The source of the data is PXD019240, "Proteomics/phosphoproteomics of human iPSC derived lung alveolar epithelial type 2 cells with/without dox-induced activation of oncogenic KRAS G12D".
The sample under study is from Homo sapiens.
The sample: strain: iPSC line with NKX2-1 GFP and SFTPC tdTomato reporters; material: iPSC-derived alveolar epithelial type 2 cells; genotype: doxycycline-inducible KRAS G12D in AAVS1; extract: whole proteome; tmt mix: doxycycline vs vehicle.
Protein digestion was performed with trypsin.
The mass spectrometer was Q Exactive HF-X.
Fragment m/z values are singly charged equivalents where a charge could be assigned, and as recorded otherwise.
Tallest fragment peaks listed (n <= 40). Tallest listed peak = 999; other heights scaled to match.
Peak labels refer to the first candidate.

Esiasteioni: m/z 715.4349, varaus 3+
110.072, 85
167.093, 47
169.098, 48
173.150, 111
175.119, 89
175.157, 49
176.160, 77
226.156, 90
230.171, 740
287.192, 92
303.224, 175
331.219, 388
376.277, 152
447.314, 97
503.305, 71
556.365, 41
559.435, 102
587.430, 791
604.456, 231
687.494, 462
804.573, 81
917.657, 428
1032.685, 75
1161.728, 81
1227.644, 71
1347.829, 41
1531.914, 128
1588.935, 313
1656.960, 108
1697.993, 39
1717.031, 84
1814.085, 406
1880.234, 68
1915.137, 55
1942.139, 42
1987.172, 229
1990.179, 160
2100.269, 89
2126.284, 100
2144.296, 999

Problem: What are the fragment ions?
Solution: y1 at 376.28; y2 at 447.31; y3 at 804.57; y4 at 917.66; y5 at 1032.69; y6 at 1161.73; y8 at 1347.83; y10 at 1531.91; y11 at 1588.94; b3 at 556.37; b10 at 1227.64; b12 at 1697.99; p at 2144.30; whole tag at 230.17

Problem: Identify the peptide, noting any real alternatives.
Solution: TPK[+229.1629]GPSSVEDIK[+229.1629]AK[+229.1629]
ID confidence: 99%